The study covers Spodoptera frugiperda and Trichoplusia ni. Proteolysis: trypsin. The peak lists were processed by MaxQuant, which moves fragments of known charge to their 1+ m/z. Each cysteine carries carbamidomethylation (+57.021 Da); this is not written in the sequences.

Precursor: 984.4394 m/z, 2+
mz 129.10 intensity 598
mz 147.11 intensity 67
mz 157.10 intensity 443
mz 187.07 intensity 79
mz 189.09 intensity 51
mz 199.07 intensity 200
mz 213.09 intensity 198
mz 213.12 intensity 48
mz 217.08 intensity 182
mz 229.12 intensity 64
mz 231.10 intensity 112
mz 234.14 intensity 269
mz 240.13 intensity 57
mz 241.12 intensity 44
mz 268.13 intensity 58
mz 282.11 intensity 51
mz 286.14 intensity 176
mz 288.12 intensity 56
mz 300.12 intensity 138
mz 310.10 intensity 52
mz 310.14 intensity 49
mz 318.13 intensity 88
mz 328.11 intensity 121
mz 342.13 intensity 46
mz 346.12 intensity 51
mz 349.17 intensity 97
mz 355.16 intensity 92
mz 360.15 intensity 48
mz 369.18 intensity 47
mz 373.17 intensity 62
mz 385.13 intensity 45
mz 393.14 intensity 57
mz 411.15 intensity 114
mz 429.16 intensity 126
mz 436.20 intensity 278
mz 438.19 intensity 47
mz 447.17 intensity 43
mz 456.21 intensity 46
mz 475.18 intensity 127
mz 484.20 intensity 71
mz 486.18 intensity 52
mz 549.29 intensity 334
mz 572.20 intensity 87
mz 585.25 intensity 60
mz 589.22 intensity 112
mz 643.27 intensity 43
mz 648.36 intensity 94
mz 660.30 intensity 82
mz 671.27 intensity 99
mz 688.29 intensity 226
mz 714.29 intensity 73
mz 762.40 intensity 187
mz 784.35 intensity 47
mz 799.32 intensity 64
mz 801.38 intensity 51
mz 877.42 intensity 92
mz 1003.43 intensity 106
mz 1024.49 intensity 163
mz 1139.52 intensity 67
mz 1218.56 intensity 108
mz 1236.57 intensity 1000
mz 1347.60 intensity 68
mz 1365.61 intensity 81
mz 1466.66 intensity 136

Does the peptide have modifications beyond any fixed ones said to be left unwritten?
Nope.

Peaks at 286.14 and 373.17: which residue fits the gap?
Spacing 87.03 -> serine (S), residue mass 87.03.

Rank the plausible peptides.
GIDSETEPDFDNVLSDSK (prob. 0.99)

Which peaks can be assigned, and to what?
129.10 y1-18; 147.11 y1; 189.09 int SE-28; 199.07 int SE-18; 213.09 int PD; 217.08 int SE; 229.12 int ID; 231.10 int ET; 234.14 y2; 268.13 b3-18; 286.14 b3; 300.12 int SET-18; 318.13 int SET; 342.13 int EPD; 349.17 y3; 355.16 b4-18; 360.15 int PDF; 373.17 b4; 436.20 y4; 447.17 int SETE; 475.18 int PDFD; 484.20 b5-18; 549.29 y5; 585.25 b6-18; 589.22 int PDFDN; 648.36 y6; 688.29 int PDFDNV; 714.29 b7-18; 762.40 y7; 877.42 y8; 1024.49 y9; 1139.52 y10; 1218.56 y11-18; 1236.57 y11; 1347.60 y12-18; 1365.61 y12; 1466.66 y13

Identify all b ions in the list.
b3 and b4.